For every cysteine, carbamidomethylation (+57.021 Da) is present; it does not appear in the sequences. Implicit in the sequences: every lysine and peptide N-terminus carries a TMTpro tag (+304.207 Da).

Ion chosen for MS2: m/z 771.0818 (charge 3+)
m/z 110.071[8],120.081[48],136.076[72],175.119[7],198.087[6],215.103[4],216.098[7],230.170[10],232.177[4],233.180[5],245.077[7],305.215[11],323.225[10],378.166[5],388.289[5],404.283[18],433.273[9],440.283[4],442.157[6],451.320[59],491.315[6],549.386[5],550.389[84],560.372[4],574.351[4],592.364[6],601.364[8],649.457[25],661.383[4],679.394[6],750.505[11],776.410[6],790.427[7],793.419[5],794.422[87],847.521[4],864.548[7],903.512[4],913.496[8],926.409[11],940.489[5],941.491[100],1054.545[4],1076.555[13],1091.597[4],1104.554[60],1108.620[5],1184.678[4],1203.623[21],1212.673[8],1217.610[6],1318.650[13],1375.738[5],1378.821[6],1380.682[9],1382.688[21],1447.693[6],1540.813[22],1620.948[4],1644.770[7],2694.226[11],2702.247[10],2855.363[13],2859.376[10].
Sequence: VSTSDFYVDENTVVK
ID confidence: near certain
Modifications: only the fixed ones
Bond coverage: 14 of 14
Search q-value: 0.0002
Protein: Serpin family A member 4 (Serpina4, A0ABK0LIE8)
Peak identities:
m/z 110.071[8] none,120.081[48] immonium F,136.076[72] immonium Y,175.119[7] none,198.087[6] int. NT-H2O,215.103[4] int. VD,216.098[7] int. NT,230.170[10] none,232.177[4] none,233.180[5] none,245.077[7] int. DE,305.215[11] tag ion,323.225[10] none,378.166[5] int. YVD,388.289[5] none,404.283[18] b1+,433.273[9] none,440.283[4] none,442.157[6] none,451.320[59] y1+,491.315[6] b2+,549.386[5] none,550.389[84] y2+,560.372[4] none,574.351[4] b3-H2O+,592.364[6] b3+,601.364[8] none,649.457[25] y3+,661.383[4] b4-H2O+,679.394[6] b4+,750.505[11] y4+,776.410[6] b5-H2O+,790.427[7] none,793.419[5] none,794.422[87] b5+,847.521[4] y5-NH3+,864.548[7] y5+,903.512[4] none,913.496[8] a6+,926.409[11] none,940.489[5] none,941.491[100] b6+,1054.545[4] none,1076.555[13] a7+,1091.597[4] y7-NH3+,1104.554[60] b7+,1108.620[5] y7+,1184.678[4] none,1203.623[21] b8+,1212.673[8] none,1217.610[6] none,1318.650[13] b9+,1375.738[5] none,1378.821[6] none,1380.682[9] none,1382.688[21] none,1447.693[6] b10+,1540.813[22] none,1620.948[4] none,1644.770[7] b12-H2O+,2694.226[11] none,2702.247[10] none,2855.363[13] none,2859.376[10] none.

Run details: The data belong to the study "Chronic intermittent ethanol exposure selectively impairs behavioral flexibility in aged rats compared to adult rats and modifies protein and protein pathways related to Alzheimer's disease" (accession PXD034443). The specimen is from Rattus norvegicus. Sample conditions: material: hippocampus; time: aged (70 weeks old at start); tmt mix: ethanol gavage and water gavage rats; fraction: 21. Protease for the digest: trypsin. These spectra were measured on Q Exactive HF.